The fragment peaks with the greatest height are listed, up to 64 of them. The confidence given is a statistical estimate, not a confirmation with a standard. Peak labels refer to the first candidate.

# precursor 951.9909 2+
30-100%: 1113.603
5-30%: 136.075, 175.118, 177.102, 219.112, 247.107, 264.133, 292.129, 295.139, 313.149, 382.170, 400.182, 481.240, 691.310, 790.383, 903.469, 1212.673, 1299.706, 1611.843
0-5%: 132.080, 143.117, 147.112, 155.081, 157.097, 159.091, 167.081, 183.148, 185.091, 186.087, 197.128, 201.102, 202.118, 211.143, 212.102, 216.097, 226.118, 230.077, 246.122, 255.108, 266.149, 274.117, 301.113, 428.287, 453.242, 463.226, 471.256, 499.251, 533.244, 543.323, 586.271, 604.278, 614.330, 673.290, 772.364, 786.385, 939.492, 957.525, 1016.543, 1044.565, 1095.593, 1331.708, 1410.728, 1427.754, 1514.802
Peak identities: y1 (175.12); y4 (533.24); y8 (903.47); y9 (1016.54); y14 (1514.80); y15 (1611.84); b2 (292.13); b5 (604.28); b6 (691.31); b7 (790.38); b10 (1113.60); b11 (1212.67); b12 (1299.71); b14 (1427.75); b2-H2O (274.12); b5-H2O (586.27); b6-H2O (673.29); b7-H2O (772.36); b10-H2O (1095.59); b14-NH3 (1410.73); a1 (177.10); a2 (264.13); int. SP-CO (157.10); int. SP-H2O (167.08); int. PL-CO (183.15); int. SP (185.09); int. VP (197.13); int. PL (211.14); int. SQ (216.10); int. PSQ-H2O (295.14); int. PSQ (313.15); int. SPSQ (400.18); int. PSQSV (499.25); imm. W (159.09)
Possible identities: {"[Carbamidomethyl]-FSPSQSVPLIVSAGWDR": "75%"}

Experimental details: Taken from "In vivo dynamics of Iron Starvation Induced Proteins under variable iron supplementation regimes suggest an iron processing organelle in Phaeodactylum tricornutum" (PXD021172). Sample: Phaeodactylum tricornutum. Recorded for this sample: material: cells. Digestion: trypsin. Tandem mass spectra were obtained on Q Exactive Plus.